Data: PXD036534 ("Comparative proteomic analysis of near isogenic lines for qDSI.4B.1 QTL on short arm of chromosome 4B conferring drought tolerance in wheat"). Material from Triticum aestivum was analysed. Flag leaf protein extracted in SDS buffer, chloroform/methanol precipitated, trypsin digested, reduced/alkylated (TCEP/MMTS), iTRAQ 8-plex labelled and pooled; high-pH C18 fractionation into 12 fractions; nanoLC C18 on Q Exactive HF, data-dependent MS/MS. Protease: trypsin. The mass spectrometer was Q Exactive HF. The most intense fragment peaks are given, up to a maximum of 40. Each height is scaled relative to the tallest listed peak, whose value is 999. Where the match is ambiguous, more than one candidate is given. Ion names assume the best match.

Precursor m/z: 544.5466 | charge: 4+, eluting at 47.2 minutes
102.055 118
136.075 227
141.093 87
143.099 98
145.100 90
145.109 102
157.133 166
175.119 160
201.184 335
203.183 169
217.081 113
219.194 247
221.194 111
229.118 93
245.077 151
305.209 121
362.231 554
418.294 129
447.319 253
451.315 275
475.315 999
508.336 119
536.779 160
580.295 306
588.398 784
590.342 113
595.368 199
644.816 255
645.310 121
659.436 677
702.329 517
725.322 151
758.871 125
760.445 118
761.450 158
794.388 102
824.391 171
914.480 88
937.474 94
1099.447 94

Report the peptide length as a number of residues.
Residue count: 15.

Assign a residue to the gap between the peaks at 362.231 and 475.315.
The match is leucine or isoleucine (L/I): gap 113.084, residue mass 113.084.

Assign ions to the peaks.
175.119 -> y1 +R | 914.480 -> y5 | 536.779 -> y7²⁺ +SA | 580.295 -> y8²⁺ +S | 644.816 -> y9²⁺ +E | 702.329 -> y10²⁺ +D | 758.871 -> y11²⁺ +I | 794.388 -> y12²⁺ +A | 362.231 -> b1 +(itraq8)-G | 475.315 -> b2 +I | 588.398 -> b3 +L | 659.436 -> b4 +A | 447.319 -> a2 | 217.081 -> int(ES) | 229.118 -> int(ID) | 245.077 -> int(DE) | 102.055 -> imm. E | 305.209 -> tag ion

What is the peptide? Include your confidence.
(itraq8)-GILAIDESSATC(mmts)GK(itraq8)R
P(correct): 99%

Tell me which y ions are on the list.
y1, y5, y7, y8, y9, y10, y11 and y12.

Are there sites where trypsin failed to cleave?
The peptide has 1, after K14.

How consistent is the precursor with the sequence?
Referenced to the computed m/z of 544.5485, the error is -3.5 ppm.

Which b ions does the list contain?
b1, b2, b3 and b4.